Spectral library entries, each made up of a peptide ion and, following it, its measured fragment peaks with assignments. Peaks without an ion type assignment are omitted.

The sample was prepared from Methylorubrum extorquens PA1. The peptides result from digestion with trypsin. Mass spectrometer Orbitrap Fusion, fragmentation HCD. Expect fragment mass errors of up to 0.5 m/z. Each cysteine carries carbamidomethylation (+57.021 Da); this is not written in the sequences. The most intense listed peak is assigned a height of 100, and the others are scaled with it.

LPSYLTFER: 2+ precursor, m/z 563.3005
120.11 [4] [F immonium]
136.12 [7] [Y immonium]
157.09 [8] [y1-H2O]
175.10 [7] [y1]
183.11 [15] [a2]
211.10 [13] [b2]
280.09 [5] [b3-H2O]
298.14 [3] [b3]
451.16 [8] [y3]
461.41 [8] [b4]
506.77 [100] [y8^2+]
552.30 [26] [y4]
553.29 [7] [y4 M+1]
665.47 [36] [y5]
666.37 [12] [y5 M+1]
828.49 [29] [y6]
829.38 [8] [y6 M+1]
897.53 [5] [y7-H2O]
915.53 [47] [y7]
916.59 [16] [y7 M+1]
1012.66 [17] [y8]
1013.61 [7] [y8 M+1]
Certainty: 99%